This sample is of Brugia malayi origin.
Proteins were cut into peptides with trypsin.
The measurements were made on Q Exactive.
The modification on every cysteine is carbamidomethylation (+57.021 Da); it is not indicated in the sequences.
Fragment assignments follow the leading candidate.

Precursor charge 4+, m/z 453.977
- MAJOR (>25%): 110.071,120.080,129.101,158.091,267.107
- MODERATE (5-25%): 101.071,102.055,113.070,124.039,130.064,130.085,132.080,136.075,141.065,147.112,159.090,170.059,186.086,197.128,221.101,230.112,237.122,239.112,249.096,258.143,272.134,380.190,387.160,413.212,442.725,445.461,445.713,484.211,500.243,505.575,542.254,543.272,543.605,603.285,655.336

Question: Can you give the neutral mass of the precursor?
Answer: A neutral mass of 1811.879 Da follows from (m/z − 1.00728) × 4.

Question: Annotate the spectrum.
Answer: 147.112 is y1, 413.212 is y3, 542.254 is y4, 655.336 is y5, 442.725 is y7(2+), 505.575 is y12(3+), 543.272 is y13(3+), 186.086 is b2, 129.101 is y1-H2O, 130.085 is y1-NH3, 258.143 is y2-H2O, 158.091 is a2, 230.112 is int(TQ), 239.112 is int(EH-CO), 249.096 is int(EH-H2O), 267.107 is int(EH), 272.134 is int(DR), 380.190 is int(LEH), 387.160 is int(DRD), 484.211 is int(DRDP), 500.243 is int(IDRD), 101.071 is imm(Q), 102.055 is imm(E), 110.071 is imm(H), 120.080 is imm(F), 543.605 is y13(3+)+i

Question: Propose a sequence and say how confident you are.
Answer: NAIDRDPFTQLEHEK - 99%

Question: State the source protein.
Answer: Septin (Bma-unc-59, A0A0J9YBV4), residues 338 to 352.